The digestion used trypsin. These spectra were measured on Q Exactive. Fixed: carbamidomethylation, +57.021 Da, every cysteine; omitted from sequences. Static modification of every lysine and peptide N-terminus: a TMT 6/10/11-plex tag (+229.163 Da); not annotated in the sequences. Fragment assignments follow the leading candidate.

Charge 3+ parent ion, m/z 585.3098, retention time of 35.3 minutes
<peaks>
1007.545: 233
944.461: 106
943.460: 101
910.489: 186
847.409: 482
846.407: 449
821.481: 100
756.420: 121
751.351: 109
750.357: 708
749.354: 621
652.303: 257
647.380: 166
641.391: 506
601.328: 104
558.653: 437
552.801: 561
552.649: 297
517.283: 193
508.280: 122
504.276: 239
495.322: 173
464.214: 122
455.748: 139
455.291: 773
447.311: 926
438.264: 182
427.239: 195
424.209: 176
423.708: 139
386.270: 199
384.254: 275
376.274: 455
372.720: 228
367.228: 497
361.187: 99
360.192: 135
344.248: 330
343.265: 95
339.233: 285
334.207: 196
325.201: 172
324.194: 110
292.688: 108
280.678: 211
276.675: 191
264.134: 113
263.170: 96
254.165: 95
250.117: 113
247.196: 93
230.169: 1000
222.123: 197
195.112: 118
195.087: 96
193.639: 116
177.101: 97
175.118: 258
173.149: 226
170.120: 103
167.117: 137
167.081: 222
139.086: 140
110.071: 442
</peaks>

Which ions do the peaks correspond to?
y(1) +K at 376.274; y(2) +A at 447.311; y(3)^2 +H at 292.688; y(4) +G at 641.391; y(5) +D at 756.420; y(6)^2 +P at 427.239; y(7) +G at 910.489; y(7)^2 at 455.748; y(8) +P at 1007.545; y(8)^2 at 504.276; y(9)^2 +P at 552.801; y(10)^2 +P at 601.328; b(1) +R at 386.270; b(1)^2 at 193.639; b(2)-98 at 455.291; b(3)-98^2 at 276.675; b(4)-98^2 at 325.201; b(8)-98^2 at 508.280; precursor-98^3 at 552.649; PPGPD internal at 464.214; Imm-H at 110.071; tag ion at 230.169

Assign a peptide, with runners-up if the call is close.
RS[Phospho]PPPGPDGHAK - 0.99

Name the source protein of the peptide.
tRNA (guanine-N(7)-)-methyltransferase non-catalytic subunit WDR4 (WDR4, P57081), residues 390 to 401.

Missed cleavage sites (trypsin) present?
1, located after R1.

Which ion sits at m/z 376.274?
The peak at m/z 376.274 is assigned to y(1), which represents the last residue (K), charge 1+.